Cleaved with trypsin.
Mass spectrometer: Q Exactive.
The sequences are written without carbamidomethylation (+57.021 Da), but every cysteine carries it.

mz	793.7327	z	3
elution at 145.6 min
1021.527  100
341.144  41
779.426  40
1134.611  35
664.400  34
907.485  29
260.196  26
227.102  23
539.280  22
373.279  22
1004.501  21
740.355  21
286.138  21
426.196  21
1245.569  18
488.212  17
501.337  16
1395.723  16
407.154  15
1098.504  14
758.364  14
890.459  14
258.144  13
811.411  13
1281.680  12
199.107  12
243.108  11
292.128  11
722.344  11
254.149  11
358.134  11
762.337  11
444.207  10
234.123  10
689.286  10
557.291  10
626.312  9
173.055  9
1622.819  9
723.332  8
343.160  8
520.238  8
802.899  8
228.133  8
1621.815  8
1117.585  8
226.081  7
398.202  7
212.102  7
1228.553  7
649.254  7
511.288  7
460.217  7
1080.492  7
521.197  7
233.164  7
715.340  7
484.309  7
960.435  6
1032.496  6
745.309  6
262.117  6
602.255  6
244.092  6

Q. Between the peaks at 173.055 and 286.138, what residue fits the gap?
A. Between the peaks lies a gap of 113.083, matching leucine or isoleucine (L/I), for which the residue mass is 113.084.

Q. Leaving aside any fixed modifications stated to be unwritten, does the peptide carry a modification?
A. No, none.

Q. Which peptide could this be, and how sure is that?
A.
- DGLGTLSNPENFLNQDYQLLK, 0.99

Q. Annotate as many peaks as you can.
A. 173.055 [b2+]; 199.107 [internal PE-CO]; 212.102 [internal NP]; 226.081 [internal EN-H2O]; 227.102 [internal PE]; 228.133 [internal LN]; 234.123 [internal NF-CO]; 243.108 [internal NQ]; 244.092 [internal EN]; 258.144 [a3+]; 260.196 [y2+]; 262.117 [internal NF]; 286.138 [b3+]; 292.128 [internal YQ]; 341.144 [internal NPE]; 343.160 [b4+]; 358.134 [internal NQD]; 373.279 [y3+]; 407.154 [internal QDY]; 426.196 [b5-H2O+]; 444.207 [b5+]; 484.309 [y4-NH3+]; 488.212 [internal PENF]; 501.337 [y4+]; 520.238 [internal DYQL]; 521.197 [internal NQDY]; 539.280 [b6-H2O+]; 557.291 [b6+]; 626.312 [b7-H2O+]; 664.400 [y5+]; 715.340 [internal PENFLN]; 740.355 [b8-H2O+]; 758.364 [b8+]; 779.426 [y6+]; 802.899 [y13-NH3++]; 811.411 [y13++]; 890.459 [y7-NH3+]; 907.485 [y7+]; 1004.501 [y8-NH3+]; 1021.527 [y8+]; 1080.492 [b11-H2O+]; 1098.504 [b11+]; 1117.585 [y9-NH3+]; 1134.611 [y9+]; 1228.553 [b12-NH3+]; 1245.569 [b12+]; 1281.680 [y10+]; 1395.723 [y11+]; 1621.815 [y13+]; 1622.819 [y13+ iso1]